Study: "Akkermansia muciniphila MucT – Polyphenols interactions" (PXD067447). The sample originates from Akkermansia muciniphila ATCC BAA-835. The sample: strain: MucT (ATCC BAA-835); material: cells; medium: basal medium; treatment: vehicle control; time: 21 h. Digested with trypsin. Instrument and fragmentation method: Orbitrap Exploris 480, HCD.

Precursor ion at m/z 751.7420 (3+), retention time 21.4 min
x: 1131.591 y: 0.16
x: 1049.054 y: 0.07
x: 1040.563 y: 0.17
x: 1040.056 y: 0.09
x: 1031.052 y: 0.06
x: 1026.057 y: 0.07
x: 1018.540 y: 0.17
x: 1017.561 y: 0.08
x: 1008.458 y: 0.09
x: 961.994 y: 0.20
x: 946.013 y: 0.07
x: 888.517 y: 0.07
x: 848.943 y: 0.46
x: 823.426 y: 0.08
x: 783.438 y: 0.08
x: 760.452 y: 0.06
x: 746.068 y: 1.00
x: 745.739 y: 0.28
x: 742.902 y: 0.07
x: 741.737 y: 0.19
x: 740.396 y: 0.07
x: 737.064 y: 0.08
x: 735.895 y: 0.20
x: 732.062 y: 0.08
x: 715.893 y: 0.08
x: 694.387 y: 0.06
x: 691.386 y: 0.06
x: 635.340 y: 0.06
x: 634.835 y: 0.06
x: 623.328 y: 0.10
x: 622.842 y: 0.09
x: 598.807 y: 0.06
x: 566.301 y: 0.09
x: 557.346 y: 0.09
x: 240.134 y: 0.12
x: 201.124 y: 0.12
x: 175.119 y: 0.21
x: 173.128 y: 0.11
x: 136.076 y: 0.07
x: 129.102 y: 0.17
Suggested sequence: SLLSRPEAVSPHREFLASTR, good
Mods: none | Error: +0.7 ppm | Bonds covered: 8 of 19 | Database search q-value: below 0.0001 | From protein: oxoglutarate dehydrogenase (succinyl-transferring) (Amuc_1693, B2UM67) | Location: 766-785 | Neutral mass: 2252.204 Da
Fragment matches: 173.128 (a2) | 175.119 (y1) | 201.124 (b2) | 557.346 (b5) | 598.807 (y10-17^2+) | 694.387 (y6) | 715.893 (b13^2+) | 735.895 (y13^2+) | 745.739 (precursor-18^3+) | 746.068 (precursor-17^3+) | 783.438 (b7) | 823.426 (y7) | 848.943 (y15^2+) | 946.013 (b17^2+) | 961.994 (y17-17^2+) | 1018.540 (y18-17^2+) | 1031.052 (b19-18^2+) | 1040.056 (b19^2+) | 1040.563 (b10)